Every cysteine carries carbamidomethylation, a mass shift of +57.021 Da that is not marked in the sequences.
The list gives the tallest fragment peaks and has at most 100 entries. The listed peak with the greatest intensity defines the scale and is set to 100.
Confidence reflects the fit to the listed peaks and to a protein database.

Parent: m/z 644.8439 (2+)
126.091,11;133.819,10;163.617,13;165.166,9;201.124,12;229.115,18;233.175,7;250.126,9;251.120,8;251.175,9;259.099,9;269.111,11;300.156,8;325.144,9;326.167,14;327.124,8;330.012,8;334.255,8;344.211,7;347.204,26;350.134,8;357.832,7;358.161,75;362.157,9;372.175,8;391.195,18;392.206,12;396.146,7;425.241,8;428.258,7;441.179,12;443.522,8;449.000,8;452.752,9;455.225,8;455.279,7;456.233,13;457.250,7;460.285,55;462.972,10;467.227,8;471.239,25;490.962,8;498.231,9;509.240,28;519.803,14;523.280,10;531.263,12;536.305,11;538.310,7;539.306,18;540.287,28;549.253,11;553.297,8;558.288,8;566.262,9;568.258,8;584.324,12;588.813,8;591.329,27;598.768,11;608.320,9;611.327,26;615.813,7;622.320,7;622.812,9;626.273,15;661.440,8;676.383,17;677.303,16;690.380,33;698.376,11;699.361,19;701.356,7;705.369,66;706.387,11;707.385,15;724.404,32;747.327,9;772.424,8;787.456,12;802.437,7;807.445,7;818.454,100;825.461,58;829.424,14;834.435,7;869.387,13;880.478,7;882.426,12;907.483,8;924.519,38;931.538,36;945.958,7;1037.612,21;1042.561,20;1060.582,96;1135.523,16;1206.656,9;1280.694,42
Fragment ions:
ion	m/z
a2	201.12
b2	229.12
y3	347.20
b3	358.16
EEI internal	372.18
y4	460.29
b4	471.24
b5	584.32
y5	591.33
b6	698.38
y6	705.37
y7	818.45
b7	829.42
y8	931.54
y9-H2O	1042.56
y9	1060.58
Candidate: VEEILNMLTAR, probability 0.99
Error: -9.6 ppm; Bonds covered: 7 of 10; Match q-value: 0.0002; Protein match: Focadhesin (FOCAD, Q5VW36); Position in protein: 1062-1072; Neutral mass: 1287.673 Da; Residues the ladder does not order: V1-E2, T9-R11

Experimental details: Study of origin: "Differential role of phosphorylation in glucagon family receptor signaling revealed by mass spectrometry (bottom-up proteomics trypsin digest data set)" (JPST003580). The biological material was derived from Homo sapiens. Conditions of this sample: strain: FreeStyle 293-F; material: cells; treatment: biotinylated GCGR agonist; dose: 1 µM; time: 10 min. The proteins were cleaved with trypsin.